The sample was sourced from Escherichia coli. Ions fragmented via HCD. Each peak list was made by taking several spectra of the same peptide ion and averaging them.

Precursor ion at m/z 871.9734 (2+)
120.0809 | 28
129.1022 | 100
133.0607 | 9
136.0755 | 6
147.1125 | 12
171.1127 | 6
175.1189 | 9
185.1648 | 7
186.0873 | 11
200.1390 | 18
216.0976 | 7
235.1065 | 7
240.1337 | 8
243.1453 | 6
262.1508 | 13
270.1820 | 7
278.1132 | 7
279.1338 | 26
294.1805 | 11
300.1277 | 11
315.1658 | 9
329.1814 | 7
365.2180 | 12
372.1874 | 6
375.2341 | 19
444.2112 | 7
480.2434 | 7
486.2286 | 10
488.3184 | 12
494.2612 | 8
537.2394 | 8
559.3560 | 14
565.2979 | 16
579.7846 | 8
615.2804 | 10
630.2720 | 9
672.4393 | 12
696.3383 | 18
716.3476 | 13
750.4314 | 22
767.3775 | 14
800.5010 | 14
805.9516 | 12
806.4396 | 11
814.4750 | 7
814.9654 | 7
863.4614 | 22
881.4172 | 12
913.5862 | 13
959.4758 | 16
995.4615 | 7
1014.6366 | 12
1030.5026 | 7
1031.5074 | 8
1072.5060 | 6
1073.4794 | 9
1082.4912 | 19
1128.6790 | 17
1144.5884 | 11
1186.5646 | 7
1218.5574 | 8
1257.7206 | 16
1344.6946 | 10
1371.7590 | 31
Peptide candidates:
1) DQKNENTLQLAIISR (confident)
Modified residues: none
Chemical formula: C73H127N23O26
Bonds covered: 13 of 14
Stretches of unproven order: D1-Q2
What each peak is:
120.0809 | 28 unknown
129.1022 | 100 unknown
133.0607 | 9 unknown
136.0755 | 6 unknown
147.1125 | 12 unknown
171.1127 | 6 unknown
175.1189 | 9 y1
185.1648 | 7 unknown
186.0873 | 11 unknown
200.1390 | 18 unknown
216.0976 | 7 a2
235.1065 | 7 unknown
240.1337 | 8 unknown
243.1453 | 6 unknown
262.1508 | 13 y2
270.1820 | 7 unknown
278.1132 | 7 unknown
279.1338 | 26 unknown
294.1805 | 11 unknown
300.1277 | 11 unknown
315.1658 | 9 unknown
329.1814 | 7 internal NTL
365.2180 | 12 unknown
372.1874 | 6 b3
375.2341 | 19 y3
444.2112 | 7 unknown
480.2434 | 7 unknown
486.2286 | 10 b4
488.3184 | 12 y4
494.2612 | 8 unknown
537.2394 | 8 unknown
559.3560 | 14 y5
565.2979 | 16 unknown
579.7846 | 8 unknown
615.2804 | 10 b5
630.2720 | 9 unknown
672.4393 | 12 y6
696.3383 | 18 unknown
716.3476 | 13 unknown
750.4314 | 22 y13^2+
767.3775 | 14 unknown
800.5010 | 14 y7
805.9516 | 12 y14-NH3^2+
806.4396 | 11 y14-NH3^2+ 13C
814.4750 | 7 unknown
814.9654 | 7 unknown
863.4614 | 22 precursor-NH3^2+
881.4172 | 12 unknown
913.5862 | 13 y8
959.4758 | 16 unknown
995.4615 | 7 unknown
1014.6366 | 12 y9
1030.5026 | 7 unknown
1031.5074 | 8 unknown
1072.5060 | 6 unknown
1073.4794 | 9 unknown
1082.4912 | 19 unknown
1128.6790 | 17 y10
1144.5884 | 11 unknown
1186.5646 | 7 unknown
1218.5574 | 8 unknown
1257.7206 | 16 y11
1344.6946 | 10 unknown
1371.7590 | 31 y12